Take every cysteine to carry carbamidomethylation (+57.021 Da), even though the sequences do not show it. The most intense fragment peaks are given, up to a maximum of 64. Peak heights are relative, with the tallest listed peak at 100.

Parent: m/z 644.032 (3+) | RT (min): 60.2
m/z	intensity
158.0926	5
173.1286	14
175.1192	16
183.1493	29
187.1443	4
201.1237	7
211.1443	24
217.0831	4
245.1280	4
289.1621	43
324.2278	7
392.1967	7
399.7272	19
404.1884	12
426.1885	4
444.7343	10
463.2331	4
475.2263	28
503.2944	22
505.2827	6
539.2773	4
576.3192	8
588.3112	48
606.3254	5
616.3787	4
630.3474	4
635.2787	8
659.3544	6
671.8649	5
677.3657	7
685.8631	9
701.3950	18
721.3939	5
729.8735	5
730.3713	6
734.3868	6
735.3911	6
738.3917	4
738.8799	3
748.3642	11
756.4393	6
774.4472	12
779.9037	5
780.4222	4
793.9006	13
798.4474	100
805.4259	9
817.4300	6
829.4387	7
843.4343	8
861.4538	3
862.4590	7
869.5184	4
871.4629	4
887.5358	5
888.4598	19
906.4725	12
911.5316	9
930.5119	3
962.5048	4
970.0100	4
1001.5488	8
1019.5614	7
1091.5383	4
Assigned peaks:
y(8)	798.45
y(6)	588.31
y(3)	289.16
int LP-CO	183.15
y(5)	475.23
int LP	211.14
b(8)-H2O	888.46
y(8)++	399.73
y(7)	701.40
y(1)	175.12
b(8)	906.47
y(4)	404.19
y(9)	911.53
b(7)	805.43
b(9)-H2O	1001.55
b(5)	576.32
int LLP	324.23
int PFF	392.20
b(9)	1019.56
b(6)	677.37
b(6)-H2O	659.35
int PFFL	505.28
int PFFLTQ	734.39
int PFFLT	606.33
y(1)-NH3	158.09
int PF	245.13
b(4)	463.23
Peptide matches:
1. APFFLTQTLLPLLADGGR - 0.99
Molecular formula: C91H144N22O24
Theoretical neutral mass: 1929.0724 Da
Matched intensity: 66%

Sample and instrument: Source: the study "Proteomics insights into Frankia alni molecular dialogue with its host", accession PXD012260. Sample species: Frankia alni ACN14a. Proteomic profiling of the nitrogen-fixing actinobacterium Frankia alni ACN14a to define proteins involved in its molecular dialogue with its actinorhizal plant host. Conditions of this sample: strain: ACN14a. Protein cleavage by trypsin. The mass spectrometer was Q Exactive.